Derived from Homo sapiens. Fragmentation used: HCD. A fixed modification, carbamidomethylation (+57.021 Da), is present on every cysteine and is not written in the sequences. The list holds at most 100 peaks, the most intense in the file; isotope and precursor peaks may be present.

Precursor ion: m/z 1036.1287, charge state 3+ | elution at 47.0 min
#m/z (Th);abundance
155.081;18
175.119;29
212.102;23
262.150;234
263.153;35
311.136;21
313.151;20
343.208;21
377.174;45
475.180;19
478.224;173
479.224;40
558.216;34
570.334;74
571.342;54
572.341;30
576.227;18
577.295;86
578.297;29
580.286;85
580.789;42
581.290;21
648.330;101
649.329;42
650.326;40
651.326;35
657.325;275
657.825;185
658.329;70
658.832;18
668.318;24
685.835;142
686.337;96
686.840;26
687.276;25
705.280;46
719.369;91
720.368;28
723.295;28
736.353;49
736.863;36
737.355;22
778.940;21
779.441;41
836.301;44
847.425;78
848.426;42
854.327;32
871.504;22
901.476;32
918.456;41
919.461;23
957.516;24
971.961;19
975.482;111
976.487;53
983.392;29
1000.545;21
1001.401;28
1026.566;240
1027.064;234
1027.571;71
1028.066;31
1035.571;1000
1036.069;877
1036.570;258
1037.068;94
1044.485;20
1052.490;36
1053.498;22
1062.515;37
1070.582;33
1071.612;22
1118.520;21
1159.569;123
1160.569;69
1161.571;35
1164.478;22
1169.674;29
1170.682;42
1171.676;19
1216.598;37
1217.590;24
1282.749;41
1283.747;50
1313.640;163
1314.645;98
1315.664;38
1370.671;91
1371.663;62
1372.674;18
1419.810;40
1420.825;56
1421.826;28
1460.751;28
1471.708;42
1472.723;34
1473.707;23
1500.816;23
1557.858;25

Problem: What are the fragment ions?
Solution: internal-GP at 155.081; y1 at 175.119; internal-GPG at 212.102; y2 at 262.150; y2 M+1 at 263.153; internal-FY at 311.136; internal-TGPG at 313.151; y3 at 377.174; b6 at 475.180; y4 at 478.224; y4 M+1 at 479.224; b7-H2O at 558.216; b7 at 576.227; y5 at 577.295; y5 M+1 at 578.297; y12^2+ at 580.286; y12^2+ M+1 at 580.789; y12^2+ M+2 at 581.290; y6 at 648.330; y6 M+1 at 649.329; y14^2+ at 657.325; y14^2+ M+1 at 657.825; y14^2+ M+2 at 658.329; y14^2+ M+3 at 658.832; y15^2+ at 685.835; y15^2+ M+1 at 686.337; y15^2+ M+2 at 686.840; b8-H2O at 705.280; y7 at 719.369; y7 M+1 at 720.368; b8 at 723.295; y16^2+ at 736.353; y8 at 847.425; y8 M+1 at 848.426; b9 at 854.327; y9 at 918.456; y9 M+1 at 919.461; y21^2+ at 971.961; y10 at 975.482; y10 M+1 at 976.487; b10-H2O at 983.392; b10 at 1001.401; y22-H2O^2+ at 1044.485; y11 at 1062.515; y23-NH3^2+ at 1118.520; y12 at 1159.569; y12 M+1 at 1160.569; y12 M+2 at 1161.571; b11 at 1164.478; y13 at 1216.598; y14 at 1313.640; y14 M+1 at 1314.645; y15 at 1370.671; y15 M+1 at 1371.663; y15 M+2 at 1372.674; y16 at 1471.708; y16 M+1 at 1472.723

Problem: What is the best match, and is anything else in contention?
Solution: AGSGSDTFMFYNTGAQTGPGPSGAQAAVTDSR (99%)

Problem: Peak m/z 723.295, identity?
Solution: Peak at m/z 723.295, assigned b8: the first 8 residues (AGSGSDTF), charge 1+.

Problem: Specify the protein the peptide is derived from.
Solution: Protocadherin alpha-C2 (PCDHAC2, Q9Y5I4), residues 799 to 830.